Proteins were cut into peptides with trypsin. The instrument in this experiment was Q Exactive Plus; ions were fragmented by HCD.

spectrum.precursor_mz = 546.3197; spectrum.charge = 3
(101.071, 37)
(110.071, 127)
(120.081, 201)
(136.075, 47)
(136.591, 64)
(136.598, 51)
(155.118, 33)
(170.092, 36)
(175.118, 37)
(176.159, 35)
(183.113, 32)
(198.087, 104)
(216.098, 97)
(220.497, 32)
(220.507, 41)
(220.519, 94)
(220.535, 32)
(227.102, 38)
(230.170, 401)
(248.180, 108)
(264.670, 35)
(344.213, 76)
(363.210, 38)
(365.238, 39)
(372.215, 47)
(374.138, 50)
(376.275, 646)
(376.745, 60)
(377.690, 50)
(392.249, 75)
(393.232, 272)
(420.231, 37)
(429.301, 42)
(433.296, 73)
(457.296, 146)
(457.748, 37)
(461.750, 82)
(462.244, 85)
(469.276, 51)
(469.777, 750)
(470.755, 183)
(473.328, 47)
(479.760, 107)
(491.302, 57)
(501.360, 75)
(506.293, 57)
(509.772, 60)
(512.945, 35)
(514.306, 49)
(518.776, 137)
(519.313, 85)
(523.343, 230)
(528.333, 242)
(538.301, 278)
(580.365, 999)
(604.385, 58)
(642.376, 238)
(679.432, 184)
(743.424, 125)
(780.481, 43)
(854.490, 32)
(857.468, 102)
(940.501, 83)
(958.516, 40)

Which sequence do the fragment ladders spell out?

For the precursor at m/z 546.3197 in charge state 3+, the neutral mass is 1635.937 Da.

The y series is read from the C-terminus and starts from water plus a proton (19.018):
y1 376.275: +357.257 = K(+229.16)
y2 523.343: +147.068 = F
y3 580.365: +57.022 = G
y4 679.432: +99.067 = V
y5 780.481: +101.049 = T
From: last y ion; to: whole peptide (MH+); difference: 856.46 = a stretch of undetermined residues

b series, reading in from the N-terminus, initial value a proton (1.007):
b1 344.213: +343.206 = N with the terminal +229.16
b2 457.296: +113.083 = L/I
b3 528.333: +71.037 = A
b4 642.376: +114.043 = N
b5 743.424: +101.048 = T
b6 857.468: +114.044 = N
b7 958.516: +101.048 = T

We match the spectrum to [TMT6plex]-NIANTNTVGFK[TMT6plex], calculated mass 1635.935 Da. The masses do not tell L from I, so that choice is not read from the ladders.

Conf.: very strong
Fragment assignments:
580.365,y3
376.275,y1
230.170,whole tag
528.333,b3
642.376,b4
523.343,y2
120.081,immonium F
679.432,y4
457.296,b2
743.424,b5
198.087,NT-H2O internal
857.468,b6
216.098,NT internal
940.501,b7-H2O
344.213,b1
780.481,y5
429.301,a2
958.516,b7